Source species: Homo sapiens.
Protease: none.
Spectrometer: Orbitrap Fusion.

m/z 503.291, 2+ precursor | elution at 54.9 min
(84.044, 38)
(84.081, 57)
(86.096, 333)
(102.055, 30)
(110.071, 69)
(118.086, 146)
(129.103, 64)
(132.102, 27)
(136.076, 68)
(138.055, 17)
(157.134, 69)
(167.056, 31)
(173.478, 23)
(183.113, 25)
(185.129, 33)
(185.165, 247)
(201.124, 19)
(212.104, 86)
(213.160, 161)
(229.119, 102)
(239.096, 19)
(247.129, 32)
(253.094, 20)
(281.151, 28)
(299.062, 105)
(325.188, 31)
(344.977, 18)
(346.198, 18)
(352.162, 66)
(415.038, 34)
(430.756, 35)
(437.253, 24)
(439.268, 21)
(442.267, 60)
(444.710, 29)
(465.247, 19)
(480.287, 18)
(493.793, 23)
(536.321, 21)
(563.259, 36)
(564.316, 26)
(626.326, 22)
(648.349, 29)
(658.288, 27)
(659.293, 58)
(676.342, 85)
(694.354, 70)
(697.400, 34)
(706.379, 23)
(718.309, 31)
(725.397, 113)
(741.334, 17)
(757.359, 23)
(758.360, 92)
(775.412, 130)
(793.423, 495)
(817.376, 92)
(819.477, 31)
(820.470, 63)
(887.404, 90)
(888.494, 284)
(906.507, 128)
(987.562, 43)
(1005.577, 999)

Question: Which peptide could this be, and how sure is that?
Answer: VLVDHPNIV
Est. probability: 99%

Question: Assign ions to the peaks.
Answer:
p 1005.58
y7 793.42
immonium L/I 86.10
b8 888.49
a2 185.17
b2 213.16
y1 118.09
b7 775.41
y8 906.51
int PN 212.10
y6-H2O 676.34
y6 694.35
immonium H 110.07
int VDH 352.16
y4 442.27
int PNI 325.19
b5 564.32
a5 536.32
int DH 253.09
int LVDH 465.25

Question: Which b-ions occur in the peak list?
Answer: b2, b5, b7 and b8.

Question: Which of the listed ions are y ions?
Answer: y1, y4, y6, y7 and y8.

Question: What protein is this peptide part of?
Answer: Nuclear receptor-binding protein 2 (NRBP2, Q9NSY0), residues 95 to 103.